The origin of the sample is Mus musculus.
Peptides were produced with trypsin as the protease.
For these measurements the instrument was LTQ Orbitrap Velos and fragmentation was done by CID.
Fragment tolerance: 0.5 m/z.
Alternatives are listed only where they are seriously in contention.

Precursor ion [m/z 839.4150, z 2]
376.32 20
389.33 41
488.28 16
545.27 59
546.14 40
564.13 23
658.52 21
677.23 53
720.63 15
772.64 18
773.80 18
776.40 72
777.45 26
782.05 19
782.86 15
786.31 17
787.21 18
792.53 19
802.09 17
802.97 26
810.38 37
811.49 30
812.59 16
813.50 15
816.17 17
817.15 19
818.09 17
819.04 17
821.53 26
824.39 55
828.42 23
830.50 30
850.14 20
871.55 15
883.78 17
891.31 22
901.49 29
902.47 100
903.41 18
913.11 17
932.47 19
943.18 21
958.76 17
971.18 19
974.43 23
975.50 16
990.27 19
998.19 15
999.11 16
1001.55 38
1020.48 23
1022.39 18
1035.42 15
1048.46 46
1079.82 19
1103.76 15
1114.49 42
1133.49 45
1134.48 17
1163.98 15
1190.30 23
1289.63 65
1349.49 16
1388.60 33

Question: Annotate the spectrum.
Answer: y3 +VDR = 389.33, y4 +V = 488.28, y5 +G = 545.27, y6 +L = 658.52, y7 +E = 787.21, y8 +D = 902.47, y9 +V = 1001.55, y10 +L = 1114.49, b4 = 564.13, b5 +L = 677.23, b6 +V = 776.40, b7 +D = 891.31, b8 +E = 1020.48, b9 +L = 1133.49, b11 +GV = 1289.63, b12 +V = 1388.60, p-H2O++ = 830.50, b6 13C = 777.45, y8 13C = 903.41, b9 13C = 1134.48

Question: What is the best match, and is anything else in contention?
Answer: C[+125.0477]TSFLVDELGVVDR
Confidence: firm, 99%
Other possibilities: none

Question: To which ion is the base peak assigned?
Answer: Ion: y8. m/z: 902.47. Corresponds to the last 8 residues (DELGVVDR), charge 1+.

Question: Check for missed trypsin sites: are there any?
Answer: Zero.

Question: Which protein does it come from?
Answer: Mitofusin-2 (Mfn2, Q80U63), residues 281 to 294.